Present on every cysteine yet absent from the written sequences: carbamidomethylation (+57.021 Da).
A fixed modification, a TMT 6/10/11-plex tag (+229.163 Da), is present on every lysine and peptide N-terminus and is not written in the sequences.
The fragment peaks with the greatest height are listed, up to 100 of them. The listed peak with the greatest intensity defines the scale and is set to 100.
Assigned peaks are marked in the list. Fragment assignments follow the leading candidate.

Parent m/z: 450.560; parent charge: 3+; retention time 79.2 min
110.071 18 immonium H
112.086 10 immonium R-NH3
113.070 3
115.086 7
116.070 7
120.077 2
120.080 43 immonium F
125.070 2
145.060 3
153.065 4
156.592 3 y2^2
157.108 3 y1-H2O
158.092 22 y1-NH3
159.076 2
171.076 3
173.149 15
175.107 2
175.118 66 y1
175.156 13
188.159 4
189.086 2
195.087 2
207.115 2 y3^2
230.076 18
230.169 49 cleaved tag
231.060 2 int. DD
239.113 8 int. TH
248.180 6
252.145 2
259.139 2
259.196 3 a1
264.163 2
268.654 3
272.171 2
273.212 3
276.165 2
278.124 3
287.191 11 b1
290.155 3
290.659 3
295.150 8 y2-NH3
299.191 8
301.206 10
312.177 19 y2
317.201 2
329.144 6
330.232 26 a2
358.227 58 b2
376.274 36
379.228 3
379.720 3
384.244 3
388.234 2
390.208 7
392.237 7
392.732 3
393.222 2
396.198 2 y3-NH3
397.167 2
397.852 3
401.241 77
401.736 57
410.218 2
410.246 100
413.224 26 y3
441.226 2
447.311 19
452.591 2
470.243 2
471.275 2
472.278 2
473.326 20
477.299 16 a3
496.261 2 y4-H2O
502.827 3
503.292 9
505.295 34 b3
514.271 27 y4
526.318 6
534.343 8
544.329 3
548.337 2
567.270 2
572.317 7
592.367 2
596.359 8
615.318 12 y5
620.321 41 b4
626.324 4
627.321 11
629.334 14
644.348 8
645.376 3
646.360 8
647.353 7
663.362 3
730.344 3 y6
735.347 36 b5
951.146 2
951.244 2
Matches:
* GAFDDTTTHR (prob. 99%)
Elemental formula: C54[13C]4H89N16[15N]O20 | Intensity explained: 47% | Bonds covered: 9 of 9 | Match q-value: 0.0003 | From protein: Uncharacterized protein (CHLRE_06g278194v5, A8J907) | Location: 204-213 | Organism: Chlamydomonas reinhardtii | Observed mass: 1348.658 Da | Stretches of unproven order: none

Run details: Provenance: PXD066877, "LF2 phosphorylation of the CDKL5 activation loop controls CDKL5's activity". In terms of species, the sample is from Chlamydomonas reinhardtii. The sample: method: TMT 6-plex, Q Exactive Plus. The protein sample was treated with trypsin for digestion. Ions fragmented via HCD.